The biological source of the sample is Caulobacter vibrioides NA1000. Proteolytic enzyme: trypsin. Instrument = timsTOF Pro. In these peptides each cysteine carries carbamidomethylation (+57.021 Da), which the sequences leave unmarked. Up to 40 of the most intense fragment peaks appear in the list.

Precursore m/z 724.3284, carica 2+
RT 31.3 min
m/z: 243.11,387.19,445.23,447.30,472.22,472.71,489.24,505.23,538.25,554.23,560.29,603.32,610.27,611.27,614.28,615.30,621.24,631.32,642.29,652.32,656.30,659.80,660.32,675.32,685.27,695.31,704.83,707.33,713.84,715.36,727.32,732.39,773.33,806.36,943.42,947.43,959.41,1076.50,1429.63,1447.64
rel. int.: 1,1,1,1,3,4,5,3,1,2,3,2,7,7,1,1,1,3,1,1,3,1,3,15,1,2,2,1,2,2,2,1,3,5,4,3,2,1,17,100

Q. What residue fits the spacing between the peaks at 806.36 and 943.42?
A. Between the peaks lies a gap of 137.06, matching histidine (H), for which the residue mass is 137.06.

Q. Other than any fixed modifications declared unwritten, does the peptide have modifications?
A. No, none to report.

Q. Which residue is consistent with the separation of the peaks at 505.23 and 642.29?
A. Difference 137.06, in line with histidine (H) (residue mass 137.06).

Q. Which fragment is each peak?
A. 489.24 [y5], 675.32 [y6], 806.36 [y7], 943.42 [y8], 472.22 [y8^2+], 610.27 [y10^2+], 659.80 [y11^2+], 505.23 [b4], 642.29 [b5], 773.33 [b6], 959.41 [b7], 1447.64 [precursor]

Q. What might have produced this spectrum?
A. EVFEHMWAGEGR
Chance of being right: 99%

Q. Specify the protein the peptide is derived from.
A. Aspartyl/glutamyl-tRNA(Asn/Gln) amidotransferase subunit B (gatB, Q9A5L1), residues 412 to 423.

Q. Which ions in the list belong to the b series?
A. b4, b5, b6 and b7.

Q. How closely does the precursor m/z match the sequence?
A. We calculate m/z 724.3248, so the error is +5.0 ppm.